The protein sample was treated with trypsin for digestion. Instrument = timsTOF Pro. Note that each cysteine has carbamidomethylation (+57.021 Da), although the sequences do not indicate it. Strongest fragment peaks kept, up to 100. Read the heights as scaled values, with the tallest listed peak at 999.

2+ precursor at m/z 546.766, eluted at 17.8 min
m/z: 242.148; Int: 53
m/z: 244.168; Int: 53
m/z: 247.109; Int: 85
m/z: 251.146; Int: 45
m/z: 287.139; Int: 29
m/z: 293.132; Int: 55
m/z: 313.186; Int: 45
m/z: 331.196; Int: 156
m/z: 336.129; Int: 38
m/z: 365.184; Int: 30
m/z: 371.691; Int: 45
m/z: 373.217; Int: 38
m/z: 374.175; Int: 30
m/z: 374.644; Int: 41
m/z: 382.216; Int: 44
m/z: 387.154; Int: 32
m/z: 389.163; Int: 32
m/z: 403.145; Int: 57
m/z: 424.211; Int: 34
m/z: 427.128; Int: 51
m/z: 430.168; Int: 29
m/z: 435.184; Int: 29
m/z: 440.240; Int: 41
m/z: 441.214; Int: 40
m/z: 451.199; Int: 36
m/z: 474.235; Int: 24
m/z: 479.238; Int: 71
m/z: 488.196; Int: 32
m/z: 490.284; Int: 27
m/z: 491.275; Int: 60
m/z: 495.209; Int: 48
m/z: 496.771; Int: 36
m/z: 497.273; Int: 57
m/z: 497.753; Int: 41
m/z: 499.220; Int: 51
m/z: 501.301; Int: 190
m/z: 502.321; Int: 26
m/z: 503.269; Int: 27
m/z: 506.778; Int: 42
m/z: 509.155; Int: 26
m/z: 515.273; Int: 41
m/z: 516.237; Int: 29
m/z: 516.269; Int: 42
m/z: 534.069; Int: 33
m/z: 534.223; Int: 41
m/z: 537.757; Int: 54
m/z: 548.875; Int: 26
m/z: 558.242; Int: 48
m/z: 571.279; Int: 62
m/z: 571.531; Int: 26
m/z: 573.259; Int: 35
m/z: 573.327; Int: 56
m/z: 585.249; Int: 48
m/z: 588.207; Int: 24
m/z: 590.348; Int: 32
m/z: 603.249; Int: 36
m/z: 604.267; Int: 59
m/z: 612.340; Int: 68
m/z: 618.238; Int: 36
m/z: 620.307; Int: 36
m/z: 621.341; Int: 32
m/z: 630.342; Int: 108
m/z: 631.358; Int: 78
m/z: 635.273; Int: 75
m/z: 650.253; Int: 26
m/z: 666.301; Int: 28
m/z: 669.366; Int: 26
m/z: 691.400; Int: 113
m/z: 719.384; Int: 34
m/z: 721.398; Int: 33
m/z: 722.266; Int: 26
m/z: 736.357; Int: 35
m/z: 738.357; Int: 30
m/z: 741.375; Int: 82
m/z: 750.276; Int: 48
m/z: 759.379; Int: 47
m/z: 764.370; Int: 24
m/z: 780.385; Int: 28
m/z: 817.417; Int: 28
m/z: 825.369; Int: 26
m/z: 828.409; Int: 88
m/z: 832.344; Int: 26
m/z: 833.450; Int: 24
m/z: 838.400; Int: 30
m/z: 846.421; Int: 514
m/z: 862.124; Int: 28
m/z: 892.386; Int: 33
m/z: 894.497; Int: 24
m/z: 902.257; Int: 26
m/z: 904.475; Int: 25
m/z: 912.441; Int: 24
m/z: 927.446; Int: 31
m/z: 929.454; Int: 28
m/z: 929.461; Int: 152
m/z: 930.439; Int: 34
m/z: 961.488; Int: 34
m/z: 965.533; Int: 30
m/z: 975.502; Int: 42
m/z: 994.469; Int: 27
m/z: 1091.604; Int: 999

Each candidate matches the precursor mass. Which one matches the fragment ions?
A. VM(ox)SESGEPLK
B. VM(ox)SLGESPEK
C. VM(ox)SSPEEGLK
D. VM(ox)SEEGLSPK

Answer: D, VM(ox)SEEGLSPK. How many b and y ions does each candidate match? 4 for A, 3 for B, 3 for C and 7 for D.

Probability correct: 99%
Peak labels:
mz,ion
242.148,y5-H2O^2
244.168,y2
247.109,b2
313.186,y3-H2O
331.196,y3
403.145,internal-SEEG
501.301,y5
537.757,precursor-H2O^2
585.249,b6-CH4SO
612.340,y6-H2O
630.342,y6
741.375,y7-H2O
759.379,y7
828.409,y8-H2O
846.421,y8
929.454,y9-CH4SO